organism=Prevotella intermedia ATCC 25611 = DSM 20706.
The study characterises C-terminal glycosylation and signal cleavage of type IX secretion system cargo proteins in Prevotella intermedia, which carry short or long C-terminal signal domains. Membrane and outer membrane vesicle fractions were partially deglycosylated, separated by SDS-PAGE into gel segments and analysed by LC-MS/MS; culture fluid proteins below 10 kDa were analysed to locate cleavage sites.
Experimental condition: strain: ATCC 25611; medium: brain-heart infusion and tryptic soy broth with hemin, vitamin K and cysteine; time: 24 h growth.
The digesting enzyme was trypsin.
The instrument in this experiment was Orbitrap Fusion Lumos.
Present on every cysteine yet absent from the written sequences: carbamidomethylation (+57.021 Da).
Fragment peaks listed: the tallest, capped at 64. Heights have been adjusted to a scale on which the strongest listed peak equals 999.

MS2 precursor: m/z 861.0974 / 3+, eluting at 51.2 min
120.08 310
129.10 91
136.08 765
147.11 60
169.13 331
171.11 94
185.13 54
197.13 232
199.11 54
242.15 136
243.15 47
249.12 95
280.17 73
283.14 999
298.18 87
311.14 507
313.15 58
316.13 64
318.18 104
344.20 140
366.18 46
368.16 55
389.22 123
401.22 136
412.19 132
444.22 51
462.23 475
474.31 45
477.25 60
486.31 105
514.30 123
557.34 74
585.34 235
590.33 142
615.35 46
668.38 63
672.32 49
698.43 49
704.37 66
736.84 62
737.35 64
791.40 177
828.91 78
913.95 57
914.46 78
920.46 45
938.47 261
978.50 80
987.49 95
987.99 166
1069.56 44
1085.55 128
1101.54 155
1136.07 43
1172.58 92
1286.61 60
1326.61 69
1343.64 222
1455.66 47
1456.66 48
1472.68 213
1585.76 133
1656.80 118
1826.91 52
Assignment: YFTPVFGLAIEGNAYFSNKPW[+31.9898]K (confidence 0.90)
Chemical formula: C125H173N27O33
Measured neutral mass: 2580.270 Da
Order not fixed by the main ion series: Y1-F2, P4-V5, G7-L8, P20-W21
What each peak is: {"283.14": "a2", "136.08": "Y immonium", "311.14": "b2", "462.23": "y3", "169.13": "internal-PV-CO", "120.08": "F immonium", "938.47": "y7", "585.34": "internal-PVFGLA", "197.13": "internal-PV", "1343.64": "y11", "1472.68": "y12", "791.40": "y6", "987.99": "y17^2 M+1", "1101.54": "y8", "590.33": "y4", "344.20": "internal-PVF", "401.22": "internal-PVFG", "242.15": "internal-GLA", "1585.76": "y13", "412.19": "b3", "1085.55": "y19^2", "389.22": "internal-FGLA", "514.30": "internal-PVFGL", "1656.80": "y14", "318.18": "internal-FGL", "987.49": "y17^2", "249.12": "internal-FT", "171.11": "internal-GL", "1172.58": "y9", "129.10": "y1-H2O", "298.18": "internal-TPV", "978.50": "b9-H2O", "914.46": "y16^2 M+1", "828.91": "y14^2", "280.17": "internal-TPV-H2O", "1326.61": "y11-NH3", "704.37": "y5", "316.13": "internal-PW[+31.9898]", "737.35": "y12^2 M+1", "736.84": "y12^2", "477.25": "internal-FSNK", "1286.61": "y10", "147.11": "y1", "913.95": "y16^2", "199.11": "internal-TP", "185.13": "internal-LA", "1826.91": "y16", "444.22": "y3-H2O", "672.32": "y11^2", "1456.66": "y12-NH3 M+1", "243.15": "internal-NK", "1455.66": "y12-NH3", "920.46": "y7-H2O", "1136.07": "y20^2"}